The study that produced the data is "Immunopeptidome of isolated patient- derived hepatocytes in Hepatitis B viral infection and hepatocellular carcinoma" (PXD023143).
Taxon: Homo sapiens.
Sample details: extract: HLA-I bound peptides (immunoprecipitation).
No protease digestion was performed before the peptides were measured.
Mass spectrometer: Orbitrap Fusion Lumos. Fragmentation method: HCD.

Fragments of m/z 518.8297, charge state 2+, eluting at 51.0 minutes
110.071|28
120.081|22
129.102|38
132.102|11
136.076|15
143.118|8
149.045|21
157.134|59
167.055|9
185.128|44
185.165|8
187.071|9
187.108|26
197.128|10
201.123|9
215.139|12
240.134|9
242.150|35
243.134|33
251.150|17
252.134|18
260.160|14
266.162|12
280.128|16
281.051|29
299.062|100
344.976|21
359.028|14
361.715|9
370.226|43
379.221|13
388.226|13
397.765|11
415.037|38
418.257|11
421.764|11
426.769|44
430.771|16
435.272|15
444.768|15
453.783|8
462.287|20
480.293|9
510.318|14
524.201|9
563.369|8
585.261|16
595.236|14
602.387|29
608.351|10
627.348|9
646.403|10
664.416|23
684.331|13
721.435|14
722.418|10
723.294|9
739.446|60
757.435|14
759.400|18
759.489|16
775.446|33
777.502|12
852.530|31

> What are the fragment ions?
110.071,imm(H)
132.102,y1
157.134,a2
185.128,b2
197.128,int TI-H2O
215.139,int TI
242.150,y2-H2O
243.134,y2-NH3
251.150,int LH
260.160,y2
266.162,int HK
361.715,y6-NH3(2+)
370.226,y6(2+)
418.257,y7-NH3(2+)
426.769,y7(2+)
435.272,b4
444.768,b8-NH3(2+)
480.293,int LHKT
510.318,p-NH3(2+)
563.369,b5
602.387,y5
646.403,b6-H2O
664.416,b6
721.435,y6-H2O
722.418,y6-NH3
739.446,y6
759.489,b7-H2O
777.502,b7
852.530,y7

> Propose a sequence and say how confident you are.
ALLHKTIQL
Probability: 99%
Also possible: none

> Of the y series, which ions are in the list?
y1, y2, y5, y6 and y7.

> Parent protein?
SH2 domain-containing protein 3C (SH2D3C, Q8N5H7), residues 663 to 671.

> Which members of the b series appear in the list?
b2, b4, b5, b6 and b7.

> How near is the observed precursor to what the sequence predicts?
A theoretical m/z of 518.8293 puts the error at +0.8 ppm.